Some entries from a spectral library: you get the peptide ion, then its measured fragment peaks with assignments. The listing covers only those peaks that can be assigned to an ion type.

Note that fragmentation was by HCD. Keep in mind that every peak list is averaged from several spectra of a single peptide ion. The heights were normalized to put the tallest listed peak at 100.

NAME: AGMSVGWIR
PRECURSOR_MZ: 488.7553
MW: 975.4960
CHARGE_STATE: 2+
905.456 (7) "y8"
848.437 (8) "y7"
717.400 (92) "y6"
630.365 (40) "y5"
531.298 (100) "y4"
474.279 (8) "y3"
329.125 (8) "b4-H2O"
288.201 (7) "y2"
219.078 (8) "int MS"
175.118 (13) "y1"
Est. probability: 99%